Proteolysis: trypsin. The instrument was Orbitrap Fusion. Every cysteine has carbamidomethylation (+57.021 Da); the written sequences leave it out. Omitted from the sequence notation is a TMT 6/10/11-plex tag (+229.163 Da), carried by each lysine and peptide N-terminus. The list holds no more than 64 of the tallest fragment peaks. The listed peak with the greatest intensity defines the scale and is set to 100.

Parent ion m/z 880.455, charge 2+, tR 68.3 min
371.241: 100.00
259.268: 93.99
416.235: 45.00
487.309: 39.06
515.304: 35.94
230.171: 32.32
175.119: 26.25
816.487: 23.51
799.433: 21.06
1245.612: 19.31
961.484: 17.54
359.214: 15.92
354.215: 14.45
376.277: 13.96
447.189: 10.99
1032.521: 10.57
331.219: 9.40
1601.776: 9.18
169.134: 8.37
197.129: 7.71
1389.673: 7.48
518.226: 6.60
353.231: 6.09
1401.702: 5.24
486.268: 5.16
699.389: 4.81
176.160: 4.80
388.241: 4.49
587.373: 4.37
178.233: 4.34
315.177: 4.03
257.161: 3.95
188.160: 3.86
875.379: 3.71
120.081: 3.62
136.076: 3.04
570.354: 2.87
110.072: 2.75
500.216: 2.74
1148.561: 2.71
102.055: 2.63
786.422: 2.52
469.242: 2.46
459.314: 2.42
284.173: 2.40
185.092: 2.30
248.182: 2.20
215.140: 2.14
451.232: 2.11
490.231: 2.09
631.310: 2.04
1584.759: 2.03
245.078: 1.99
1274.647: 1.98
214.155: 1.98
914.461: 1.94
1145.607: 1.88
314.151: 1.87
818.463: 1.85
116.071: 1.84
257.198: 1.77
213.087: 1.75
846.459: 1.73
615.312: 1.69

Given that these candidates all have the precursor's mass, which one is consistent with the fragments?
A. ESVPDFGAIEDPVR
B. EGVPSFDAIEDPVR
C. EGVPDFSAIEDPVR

Best fit: B
Matched b and y ions by option: 12 for A, 19 for B and 16 for C.

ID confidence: confident
Peak assignments: 175.119 is y1, 371.241 is y3, 486.268 is y4, 615.312 is y5, 799.433 is y7, 914.461 is y8, 1148.561 is y10, 1245.612 is y11, 1401.702 is y13, 359.214 is b1, 416.235 is b2, 515.304 is b3, 699.389 is b5, 846.459 is b6, 961.484 is b7, 1032.521 is b8, 1145.607 is b9, 1274.647 is b10, 1389.673 is b11, 257.161 is y2-NH3, 353.231 is y3-H2O, 354.215 is y3-NH3, 469.242 is y4-NH3, 331.219 is a1, 388.241 is a2, 487.309 is a3, 818.463 is a6, 169.134 is int(VP-CO), 185.092 is int(PS), 197.129 is int(VP), 213.087 is int(DP), 245.078 is int(ED), 447.189 is int(PSFD), 518.226 is int(PSFDA), 631.310 is int(PSFDAI), 102.055 is immonium E, 120.081 is immonium F, 230.171 is cleaved tag